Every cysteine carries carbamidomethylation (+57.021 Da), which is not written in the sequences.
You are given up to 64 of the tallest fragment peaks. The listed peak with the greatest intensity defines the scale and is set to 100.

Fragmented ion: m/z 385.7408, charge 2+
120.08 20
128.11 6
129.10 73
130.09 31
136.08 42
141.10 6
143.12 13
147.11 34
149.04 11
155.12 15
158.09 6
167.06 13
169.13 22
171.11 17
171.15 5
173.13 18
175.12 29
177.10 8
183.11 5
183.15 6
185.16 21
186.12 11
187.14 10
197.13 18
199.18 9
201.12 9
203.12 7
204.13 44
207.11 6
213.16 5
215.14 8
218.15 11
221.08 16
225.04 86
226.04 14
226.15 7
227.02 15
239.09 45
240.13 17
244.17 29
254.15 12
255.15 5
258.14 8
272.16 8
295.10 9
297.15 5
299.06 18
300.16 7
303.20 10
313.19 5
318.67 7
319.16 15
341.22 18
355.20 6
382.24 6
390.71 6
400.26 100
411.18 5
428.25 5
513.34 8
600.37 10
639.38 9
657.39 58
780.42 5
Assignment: IGSLPVGK - near certain
Molecular formula: C35H63N9O10; Calculated monoisotopic mass: 769.4698 Da; Share of listed intensity explained: 42%; Bonds covered: 7 of 7; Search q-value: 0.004; Order taken from the database: none
Ions assigned: y1 (147.11), y2 (204.13), y3 (303.20), y4 (400.26), y5 (513.34), y6 (600.37), y7 (657.39), b2 (171.11), b3 (258.14), y1-H2O (129.10), y1-NH3 (130.09), y2-H2O (186.12), y4-H2O (382.24), y7-H2O (639.38), b3-H2O (240.13), a2 (143.12), int. PVG (254.15), int. GSLP (355.20)

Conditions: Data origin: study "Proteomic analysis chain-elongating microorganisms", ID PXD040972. Conditions of this sample: organism: Clostridium kluyveri-dominated enrichment culture; material: cell pellet; medium: mineral medium. Peptides were generated by digestion with trypsin. Data were collected with HCD fragmentation on Q Exactive.